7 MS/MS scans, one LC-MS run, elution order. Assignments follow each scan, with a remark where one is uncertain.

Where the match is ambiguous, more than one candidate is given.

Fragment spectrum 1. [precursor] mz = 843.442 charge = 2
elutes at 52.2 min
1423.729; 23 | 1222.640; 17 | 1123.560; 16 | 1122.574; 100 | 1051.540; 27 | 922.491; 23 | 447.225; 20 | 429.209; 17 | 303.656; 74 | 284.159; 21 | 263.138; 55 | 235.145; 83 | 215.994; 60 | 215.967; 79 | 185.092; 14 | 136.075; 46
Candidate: YVTTVAEFANSDKIK
P(correct): 90%
Share of listed intensity explained: 56% | Protein match: Trypsin-like peptidase domain-containing protein (IGS65_007600, A0AAX1K1I7) | Order taken from the database: Y1-V2, T3-V5, F8-K15
Peak assignments: [(922.491, "y8"), (1051.540, "y9"), (1122.574, "y10"), (1423.729, "y13"), (263.138, "b2"), (447.225, "b4-H2O"), (235.145, "a2"), (136.075, "Imm-Y")]

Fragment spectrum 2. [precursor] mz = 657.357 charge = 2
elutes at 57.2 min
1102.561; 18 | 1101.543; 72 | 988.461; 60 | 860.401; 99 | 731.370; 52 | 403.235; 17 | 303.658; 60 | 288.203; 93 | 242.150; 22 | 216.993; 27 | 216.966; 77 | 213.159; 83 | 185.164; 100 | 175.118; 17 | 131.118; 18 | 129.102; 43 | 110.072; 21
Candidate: IVLQENVDDLR
P(correct): 99%
Share of listed intensity explained: 70% | Protein match: ABC transporter ATP-binding protein (IGS65_002335, A0AAX1K3Q0) | Order taken from the database: I1-V2, N6-D8
Peak assignments: [(175.118, "y1"), (288.203, "y2"), (403.235, "y3"), (731.370, "y6"), (860.401, "y7"), (988.461, "y8"), (1101.543, "y9"), (213.159, "b2"), (185.164, "a2"), (242.150, "int(LQ)")]

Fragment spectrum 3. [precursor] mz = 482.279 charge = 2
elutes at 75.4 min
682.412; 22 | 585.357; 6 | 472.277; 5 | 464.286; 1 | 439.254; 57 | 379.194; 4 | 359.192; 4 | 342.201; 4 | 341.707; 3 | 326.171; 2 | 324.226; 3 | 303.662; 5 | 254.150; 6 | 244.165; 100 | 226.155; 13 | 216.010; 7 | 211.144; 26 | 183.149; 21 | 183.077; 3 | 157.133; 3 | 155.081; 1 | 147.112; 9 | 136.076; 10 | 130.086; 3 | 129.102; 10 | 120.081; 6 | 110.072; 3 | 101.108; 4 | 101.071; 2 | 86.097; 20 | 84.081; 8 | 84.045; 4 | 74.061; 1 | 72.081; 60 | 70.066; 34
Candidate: [-17.0265]-QAVPLIDPK
P(correct): 99%
Share of listed intensity explained: 93% | Protein match: DNA-directed RNA polymerase subunit beta (rpoB, Q8DS46) | Order taken from the database: Q1-A2
Peak assignments: [(147.112, "y1"), (244.165, "y2"), (359.192, "y3"), (472.277, "y4"), (585.357, "y5"), (682.412, "y6"), (341.707, "y6^2+"), (183.077, "b2"), (379.194, "b4"), (129.102, "y1-H2O"), (130.086, "y1-NH3"), (226.155, "y2-H2O"), (84.045, "a1"), (155.081, "a2"), (254.150, "a3"), (183.149, "int(PL-CO)"), (211.144, "int(PL)"), (324.226, "int(PLI)"), (326.171, "int(IDP)"), (342.201, "int(LID)"), (439.254, "int(PLID)"), (70.066, "Imm-P"), (72.081, "Imm-V"), (84.081, "Imm-K-NH3"), (86.097, "Imm-L/I"), (101.071, "Imm-Q"), (101.108, "Imm-K")]

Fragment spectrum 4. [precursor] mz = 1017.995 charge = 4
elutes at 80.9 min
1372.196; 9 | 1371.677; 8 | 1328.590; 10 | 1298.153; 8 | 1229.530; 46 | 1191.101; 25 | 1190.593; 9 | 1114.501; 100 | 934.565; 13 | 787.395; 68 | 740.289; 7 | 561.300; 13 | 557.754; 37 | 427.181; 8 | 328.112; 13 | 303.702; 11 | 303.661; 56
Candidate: LQKPKPIEPEDLDC[+57.0215]NHPIATTITEVDPDDPEWVEK
P(correct): 60%
Peak assignments: [(561.300, "y4"), (787.395, "y6"), (1114.501, "y9"), (557.754, "y9^2+"), (1229.530, "y10"), (1328.590, "y11"), (934.565, "b8"), (1190.593, "b21-H2O^2+"), (1298.153, "b23-NH3^2+"), (328.112, "int(DPD)"), (427.181, "int(VDPD)"), (740.289, "int(PDDPEW)"), (1191.101, "b21-H2O^2+ isotope")]

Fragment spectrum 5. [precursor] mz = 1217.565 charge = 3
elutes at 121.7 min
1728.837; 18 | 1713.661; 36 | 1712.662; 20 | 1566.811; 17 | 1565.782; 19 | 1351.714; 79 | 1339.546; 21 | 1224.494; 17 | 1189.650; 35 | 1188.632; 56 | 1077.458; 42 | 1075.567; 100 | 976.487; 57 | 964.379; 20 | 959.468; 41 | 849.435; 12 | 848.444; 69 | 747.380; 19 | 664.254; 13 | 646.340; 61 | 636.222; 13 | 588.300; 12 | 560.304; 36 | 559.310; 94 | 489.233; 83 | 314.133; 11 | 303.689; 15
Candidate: KTM[+15.9949]GDDWNLFDGDSNPLYDVYIVQTTSPSEVK
P(correct): 90%
Share of listed intensity explained: 86% | Protein match: Cell division protein FtsX (ftsX, A0AAX1K357) | Order taken from the database: K1-D6, W7-N8, F10-D11, G12-N15, P16-L17, D19-V20, P28-K32
Peak assignments: [(559.310, "y5"), (646.340, "y6"), (747.380, "y7"), (848.444, "y8"), (976.487, "y9"), (1075.567, "y10"), (1188.632, "y11"), (1351.714, "y12"), (1565.782, "y14"), (1728.837, "y15"), (664.254, "b6"), (964.379, "b8"), (1077.458, "b9"), (1339.546, "b11"), (1712.662, "b15"), (959.468, "y9-NH3"), (314.133, "int(PSE)"), (489.233, "int(PLYD)"), (588.300, "int(PLYDV)"), (1713.661, "b15 isotope")]

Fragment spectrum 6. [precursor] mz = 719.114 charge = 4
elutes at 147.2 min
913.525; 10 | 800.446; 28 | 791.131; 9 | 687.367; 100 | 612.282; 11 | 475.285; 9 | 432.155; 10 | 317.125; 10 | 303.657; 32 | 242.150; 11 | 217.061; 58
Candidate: QLAANMATAMGAWVC[+57.0215]GVDLIIPDTNLK
P(correct): 60%
Peak assignments: [(475.285, "y4"), (687.367, "y6"), (800.446, "y7"), (913.525, "y8"), (242.150, "b2"), (612.282, "b6-NH3"), (317.125, "int(ANM)"), (432.155, "int(C[+57.0215]GVD)")]

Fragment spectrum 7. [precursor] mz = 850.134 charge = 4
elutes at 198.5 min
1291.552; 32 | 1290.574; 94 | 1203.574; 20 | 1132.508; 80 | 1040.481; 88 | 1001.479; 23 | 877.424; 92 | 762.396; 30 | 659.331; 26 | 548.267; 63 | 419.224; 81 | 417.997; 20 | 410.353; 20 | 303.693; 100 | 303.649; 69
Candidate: TSIEDLIDNMLAAMDTNMQSYYDTIESQGK
P(correct): 90%
Share of listed intensity explained: 71% | Protein match: Endolytic murein transglycosylase (mltG, A0AAX1K374) | Order taken from the database: T1-L6, I7-N9, L11-Q19, T24-I25, S27-K30
Peak assignments: [(419.224, "y4"), (548.267, "y5"), (762.396, "y7"), (877.424, "y8"), (1040.481, "y9"), (1203.574, "y10"), (1290.574, "y11"), (659.331, "b6"), (1001.479, "b9"), (1132.508, "b10")]

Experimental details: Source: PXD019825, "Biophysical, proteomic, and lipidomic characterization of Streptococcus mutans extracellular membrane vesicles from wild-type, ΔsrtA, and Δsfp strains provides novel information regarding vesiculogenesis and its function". The biological material was derived from Streptococcus mutans serotype C. Protein digestion was performed with trypsin. Instrument = Q Exactive HF.